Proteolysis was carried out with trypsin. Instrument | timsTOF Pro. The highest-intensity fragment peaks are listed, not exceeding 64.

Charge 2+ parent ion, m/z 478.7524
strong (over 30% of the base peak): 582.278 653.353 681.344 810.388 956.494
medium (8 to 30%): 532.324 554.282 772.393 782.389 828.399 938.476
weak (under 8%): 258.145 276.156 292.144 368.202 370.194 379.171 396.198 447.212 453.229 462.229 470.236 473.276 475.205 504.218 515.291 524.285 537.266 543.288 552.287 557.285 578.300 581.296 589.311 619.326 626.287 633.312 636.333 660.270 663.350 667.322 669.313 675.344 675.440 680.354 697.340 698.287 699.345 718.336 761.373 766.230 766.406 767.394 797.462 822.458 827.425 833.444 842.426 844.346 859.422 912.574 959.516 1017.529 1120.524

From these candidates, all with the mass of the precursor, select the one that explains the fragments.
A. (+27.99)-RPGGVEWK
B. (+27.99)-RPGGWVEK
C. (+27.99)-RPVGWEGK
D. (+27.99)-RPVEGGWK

B; (+27.99)-RPGGWVEK. Matching the b and y ions to the spectrum gives 5 for A, 7 for B, 3 for C and 3 for D.

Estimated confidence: strong, 85%
Ion assignments:
258.145	y2-H2O
276.156	y2
368.202	a4
379.171	b4-NH3
396.198	b4
470.236	precursor-NH3²⁺
543.288	y4-H2O
554.282	a5
582.278	b5
626.287	int PGGWVE
653.353	a6
675.344	y6
681.344	b6
772.393	y7
782.389	a7
810.388	b7
956.494	precursor